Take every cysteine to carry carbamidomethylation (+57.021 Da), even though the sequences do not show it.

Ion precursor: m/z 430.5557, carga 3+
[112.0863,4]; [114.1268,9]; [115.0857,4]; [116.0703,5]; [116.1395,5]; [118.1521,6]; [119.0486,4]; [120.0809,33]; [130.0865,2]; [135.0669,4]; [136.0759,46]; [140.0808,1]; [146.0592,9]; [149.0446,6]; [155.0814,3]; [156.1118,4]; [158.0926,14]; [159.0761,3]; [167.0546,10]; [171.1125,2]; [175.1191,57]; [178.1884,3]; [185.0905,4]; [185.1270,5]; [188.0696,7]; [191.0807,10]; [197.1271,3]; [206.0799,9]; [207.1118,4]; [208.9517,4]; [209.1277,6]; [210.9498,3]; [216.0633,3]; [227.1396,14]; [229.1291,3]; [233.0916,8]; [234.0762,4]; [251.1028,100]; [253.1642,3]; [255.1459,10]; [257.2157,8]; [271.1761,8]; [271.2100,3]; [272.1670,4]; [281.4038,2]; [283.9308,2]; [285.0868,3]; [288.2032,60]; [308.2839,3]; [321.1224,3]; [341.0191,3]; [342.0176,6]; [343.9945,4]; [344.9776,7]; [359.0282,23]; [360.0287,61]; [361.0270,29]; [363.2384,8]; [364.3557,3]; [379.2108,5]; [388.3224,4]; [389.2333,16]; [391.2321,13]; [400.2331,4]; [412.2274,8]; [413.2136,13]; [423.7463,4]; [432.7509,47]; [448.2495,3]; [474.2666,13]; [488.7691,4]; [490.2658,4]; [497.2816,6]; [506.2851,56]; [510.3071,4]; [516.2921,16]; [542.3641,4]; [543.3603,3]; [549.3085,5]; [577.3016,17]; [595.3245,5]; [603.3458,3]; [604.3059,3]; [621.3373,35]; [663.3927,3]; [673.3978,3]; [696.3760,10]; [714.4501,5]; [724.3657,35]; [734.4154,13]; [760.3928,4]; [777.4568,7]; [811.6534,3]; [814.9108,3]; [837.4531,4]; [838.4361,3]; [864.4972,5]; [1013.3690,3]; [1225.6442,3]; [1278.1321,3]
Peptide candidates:
  DYFSK(+28.03)FGEIR (confidence 0.90)
Modified residues: dimethylation on K5
Chemical formula: C61H88N14O17
Calculated monoisotopic mass: 1288.6452 Da
Error: +0.1 ppm
Share of listed intensity explained: 50%
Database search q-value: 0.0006
Precursor neutral mass: 1288.645 Da
Peak assignments:
251.10,a2
288.20,y2
175.12,y1
506.29,y8²⁺
432.75,y7²⁺
136.08,immonium Y
621.34,y5
120.08,immonium F
389.23,y6²⁺
158.09,y1-NH3
391.23,int(FSK(+28.03))
474.27,y4
271.18,y2-NH3
777.46,y6
497.28,y8-H2O²⁺
209.13,y3²⁺
864.50,y7
112.09,immonium R-NH3
423.75,y7-H2O²⁺
490.27,int(K(+28.03)FGE)
604.31,y5-NH3

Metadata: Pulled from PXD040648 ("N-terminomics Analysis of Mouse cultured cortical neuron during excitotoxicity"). The sample was prepared from Mus musculus. Sample conditions: strain: C57BL/6; material: primary cortical neurons (embryonic, 7 days in vitro); medium: neurobasal medium with B27; extract: N-terminal peptide enrichment (TAILS); fraction: fraction 2. Digestion was done with trypsin. Setup: LTQ Orbitrap, HCD.